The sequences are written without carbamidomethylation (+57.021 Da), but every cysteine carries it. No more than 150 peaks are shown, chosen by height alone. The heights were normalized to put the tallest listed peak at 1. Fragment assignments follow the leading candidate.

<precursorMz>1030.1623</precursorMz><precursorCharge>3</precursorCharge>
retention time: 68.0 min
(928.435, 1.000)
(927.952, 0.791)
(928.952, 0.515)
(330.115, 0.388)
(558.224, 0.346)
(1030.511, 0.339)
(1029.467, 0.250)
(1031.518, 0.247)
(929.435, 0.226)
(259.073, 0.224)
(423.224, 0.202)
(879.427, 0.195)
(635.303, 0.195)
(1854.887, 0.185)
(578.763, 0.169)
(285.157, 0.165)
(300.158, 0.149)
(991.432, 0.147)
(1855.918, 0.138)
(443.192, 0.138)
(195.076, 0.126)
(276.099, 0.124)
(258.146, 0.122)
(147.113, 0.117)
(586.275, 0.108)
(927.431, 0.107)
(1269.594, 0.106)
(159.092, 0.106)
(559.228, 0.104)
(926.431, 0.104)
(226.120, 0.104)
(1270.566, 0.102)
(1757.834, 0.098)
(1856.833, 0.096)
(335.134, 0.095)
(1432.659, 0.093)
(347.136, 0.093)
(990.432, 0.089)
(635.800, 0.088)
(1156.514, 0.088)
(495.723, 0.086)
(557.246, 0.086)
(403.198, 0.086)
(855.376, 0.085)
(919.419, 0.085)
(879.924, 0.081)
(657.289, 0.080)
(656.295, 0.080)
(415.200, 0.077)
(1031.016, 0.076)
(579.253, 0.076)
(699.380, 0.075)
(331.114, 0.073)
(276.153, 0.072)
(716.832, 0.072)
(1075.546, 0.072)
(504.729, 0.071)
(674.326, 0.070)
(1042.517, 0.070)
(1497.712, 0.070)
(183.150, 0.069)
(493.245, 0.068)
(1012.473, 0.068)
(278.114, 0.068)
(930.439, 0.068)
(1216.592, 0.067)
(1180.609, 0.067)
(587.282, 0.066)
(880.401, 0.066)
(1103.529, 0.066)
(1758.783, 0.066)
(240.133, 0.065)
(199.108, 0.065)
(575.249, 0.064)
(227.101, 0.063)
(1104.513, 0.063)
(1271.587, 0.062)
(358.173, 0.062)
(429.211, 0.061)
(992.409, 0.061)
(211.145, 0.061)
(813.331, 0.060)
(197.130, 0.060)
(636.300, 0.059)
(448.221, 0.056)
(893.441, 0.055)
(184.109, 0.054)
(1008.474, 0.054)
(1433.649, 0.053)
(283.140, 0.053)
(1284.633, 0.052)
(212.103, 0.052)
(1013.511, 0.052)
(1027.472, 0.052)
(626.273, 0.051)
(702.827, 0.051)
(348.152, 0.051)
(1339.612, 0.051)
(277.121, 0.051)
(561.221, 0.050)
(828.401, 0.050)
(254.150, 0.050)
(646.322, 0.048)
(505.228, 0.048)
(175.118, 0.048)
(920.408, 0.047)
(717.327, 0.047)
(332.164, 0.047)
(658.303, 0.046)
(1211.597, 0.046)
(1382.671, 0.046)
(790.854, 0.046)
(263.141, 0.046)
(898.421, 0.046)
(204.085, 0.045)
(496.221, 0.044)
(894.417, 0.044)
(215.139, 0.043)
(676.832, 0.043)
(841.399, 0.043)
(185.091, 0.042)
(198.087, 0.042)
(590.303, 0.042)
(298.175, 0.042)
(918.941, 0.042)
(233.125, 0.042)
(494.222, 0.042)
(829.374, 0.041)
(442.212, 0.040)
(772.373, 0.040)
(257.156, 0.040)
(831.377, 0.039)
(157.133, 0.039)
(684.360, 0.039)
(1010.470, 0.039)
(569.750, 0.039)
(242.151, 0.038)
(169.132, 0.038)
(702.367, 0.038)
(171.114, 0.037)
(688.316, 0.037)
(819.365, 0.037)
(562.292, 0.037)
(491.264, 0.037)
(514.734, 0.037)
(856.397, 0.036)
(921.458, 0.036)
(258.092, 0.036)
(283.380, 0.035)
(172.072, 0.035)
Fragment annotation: 147.11 [y1 +K], 276.15 [y2 +E], 423.22 [y3 +F], 699.38 [y5 +LY], 828.40 [y6 +E], 590.30 [y9++ +HLT], 1339.61 [y10 +C], 1497.71 [y12 +AS], 1757.83 [y14 +PY], 879.43 [y14++], 1854.89 [y15 +P], 927.95 [y15++], 276.10 [b2 +QM(ox)], 347.14 [b3 +A], 575.25 [b5 +LD], 674.33 [b6 +V], 258.15 [y2-H2O], 918.94 [y15-H2O++], 919.42 [y15-NH3++], 212.10 [b2-CH4SO], 258.09 [b2-H2O], 259.07 [b2-NH3], 283.14 [b3-CH4SO], 330.12 [b3-NH3], 442.21 [b4-H2O], 443.19 [b4-NH3], 557.25 [b5-H2O], 558.22 [b5-NH3], 656.30 [b6-H2O], 657.29 [b6-NH3], 819.37 [b7-H2O], 990.43 [b9-H2O], 991.43 [b9-NH3], 1103.53 [b10-H2O], 1104.51 [b10-NH3], 1216.59 [b11-H2O], 646.32 [a6], 171.11 [GL internal], 172.07 [NG internal], 183.15 [LP-CO internal], 197.13 [LT-H2O internal], 211.15 [LP internal], 215.14 [LT internal], 263.14 [VY internal], 277.12 [FE internal], 278.11 [YN internal], 285.16 [NGL internal], 300.16 [ALD internal], 332.16 [M(ox)AL internal], 335.13 [YNG internal], 429.21 [PPYA internal], 448.22 [YNGL internal], 559.23 [b5-NH3 iso1], 879.92 [y14++ iso1]
Candidate: QM(ox)ALDVYNGLLPPYASCHLTELYFEK (secure, 99%)
Modifications: oxidation on M2 | Chemical formula: C141H210N32O42S2 | Calculated monoisotopic mass: 3087.4722 Da | Error: -2.3 ppm | Matched intensity: 41% | Backbone bonds with an ion: 14 of 25 | Protein: Prostatic acid phosphatase (ACP3, P15309) | Organism: Homo sapiens | Precursor neutral mass: 3087.465 Da | Peptide ends: one end was not made by the enzyme | Residues the ladder does not order: Q1-M2, L4-D5, Y7-L11, P13-Y14, A15-S16, H18-T20, L22-Y23

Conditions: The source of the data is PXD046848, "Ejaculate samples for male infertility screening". The analysed material came from Homo sapiens. Conditions of this sample: material: whole ejaculate; clinical group: healthy normozoospermic fertile. Digestion was done with trypsin. Analysis was carried out on Q Exactive HF.